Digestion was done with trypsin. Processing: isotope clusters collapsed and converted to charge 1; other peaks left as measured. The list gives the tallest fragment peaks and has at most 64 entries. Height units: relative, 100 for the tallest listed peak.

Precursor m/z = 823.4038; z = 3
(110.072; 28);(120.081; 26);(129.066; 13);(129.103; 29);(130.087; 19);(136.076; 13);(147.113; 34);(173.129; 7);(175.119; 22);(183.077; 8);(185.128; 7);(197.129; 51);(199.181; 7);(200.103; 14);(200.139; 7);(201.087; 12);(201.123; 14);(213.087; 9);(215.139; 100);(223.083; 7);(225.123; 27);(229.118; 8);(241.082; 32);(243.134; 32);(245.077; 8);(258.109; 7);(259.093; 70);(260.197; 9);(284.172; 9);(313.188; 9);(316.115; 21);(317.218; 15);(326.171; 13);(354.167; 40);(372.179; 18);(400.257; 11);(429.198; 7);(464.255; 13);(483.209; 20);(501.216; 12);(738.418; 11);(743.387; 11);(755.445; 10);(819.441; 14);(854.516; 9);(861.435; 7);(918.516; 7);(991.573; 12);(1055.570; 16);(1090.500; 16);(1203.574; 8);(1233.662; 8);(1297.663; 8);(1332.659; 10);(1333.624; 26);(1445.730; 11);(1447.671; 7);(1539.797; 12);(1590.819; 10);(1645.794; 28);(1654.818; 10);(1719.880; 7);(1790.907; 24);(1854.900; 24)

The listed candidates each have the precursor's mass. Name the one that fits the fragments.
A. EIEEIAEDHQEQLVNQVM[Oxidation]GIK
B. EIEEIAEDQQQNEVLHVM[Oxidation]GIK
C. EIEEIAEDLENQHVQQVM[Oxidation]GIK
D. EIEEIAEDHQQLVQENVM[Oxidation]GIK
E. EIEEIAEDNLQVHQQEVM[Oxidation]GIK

EIEEIAEDLENQHVQQVM[Oxidation]GIK, labeled C.

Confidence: high, 99%
Marked peaks:
- Imm-H, 110.072
- y1-H2O, 129.103
- y1-NH3, 130.087
- y1, 147.113
- internal-AE-H2O, 183.077
- internal-IA, 185.128
- internal-AE, 201.087
- internal-DL-CO, 201.123
- a2, 215.139
- b2-H2O, 225.123
- internal-DL, 229.118
- internal-EE-H2O, 241.082
- b2, 243.134
- internal-ED, 245.077
- internal-EE, 259.093
- y2, 260.197
- internal-AED, 316.115
- y3, 317.218
- b3-H2O, 354.167
- b3, 372.179
- y4-CH4SO, 400.257
- internal-IAED, 429.198
- y4, 464.255
- b4-H2O, 483.209
- b4, 501.216
- y7-CH4SO, 755.445
- y7, 819.441
- y8-CH4SO, 854.516
- y8, 918.516
- y9-CH4SO, 991.573
- y9, 1055.570
- y11-CH4SO, 1233.662
- y11, 1297.663
- y13, 1539.797
- y14-CH4SO, 1590.819
- y14, 1654.818
- y16-CH4SO, 1790.907
- y16, 1854.900